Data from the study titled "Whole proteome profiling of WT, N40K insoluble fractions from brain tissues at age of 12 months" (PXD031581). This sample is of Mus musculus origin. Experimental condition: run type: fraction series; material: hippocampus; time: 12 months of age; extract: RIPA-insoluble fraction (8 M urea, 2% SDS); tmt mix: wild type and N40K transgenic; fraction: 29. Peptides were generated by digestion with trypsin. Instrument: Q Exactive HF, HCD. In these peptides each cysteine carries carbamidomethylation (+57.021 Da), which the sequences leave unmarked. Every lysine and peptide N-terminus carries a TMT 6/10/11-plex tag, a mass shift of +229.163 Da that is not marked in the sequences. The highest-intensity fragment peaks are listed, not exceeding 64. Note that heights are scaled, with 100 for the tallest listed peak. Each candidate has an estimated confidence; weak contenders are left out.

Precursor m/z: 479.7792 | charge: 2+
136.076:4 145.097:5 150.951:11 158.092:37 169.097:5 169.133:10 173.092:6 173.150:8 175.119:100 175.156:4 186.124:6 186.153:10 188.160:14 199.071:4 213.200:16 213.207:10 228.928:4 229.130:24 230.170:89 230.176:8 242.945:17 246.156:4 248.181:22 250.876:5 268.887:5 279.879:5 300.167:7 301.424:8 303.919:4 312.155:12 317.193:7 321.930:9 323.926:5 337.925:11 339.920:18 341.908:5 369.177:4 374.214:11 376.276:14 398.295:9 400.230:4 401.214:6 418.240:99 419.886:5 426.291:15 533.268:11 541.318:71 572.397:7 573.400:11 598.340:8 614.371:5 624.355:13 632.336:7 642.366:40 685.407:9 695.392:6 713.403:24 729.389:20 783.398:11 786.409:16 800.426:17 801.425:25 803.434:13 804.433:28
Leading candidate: PVDTAAR
Match confidence: 0.99
PTMs: only the fixed ones; Calculated monoisotopic mass: 957.5446 Da; Precursor mass error: -0.8 ppm; Share of listed intensity explained: 58%; Bonds covered: 6 of 6; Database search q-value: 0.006; Source protein: Eukaryotic translation initiation factor 4B (Eif4b, Q8BGD9); Residues: 366-372; Protein's organism: Mus musculus; Precursor neutral mass: 957.544 Da
Peak labels:
175.119 → y1
246.156 → y2
317.193 → y3
418.240 → y4
533.268 → y5
632.336 → y6
426.291 → b2
541.318 → b3
642.366 → b4
713.403 → b5
158.092 → y1-NH3
229.130 → y2-NH3
300.167 → y3-NH3
400.230 → y4-H2O
401.214 → y4-NH3
624.355 → b4-H2O
695.392 → b5-H2O
398.295 → a2
614.371 → a4
685.407 → a5
145.097 → TA-CO internal
173.092 → TA internal
230.170 → cleaved tag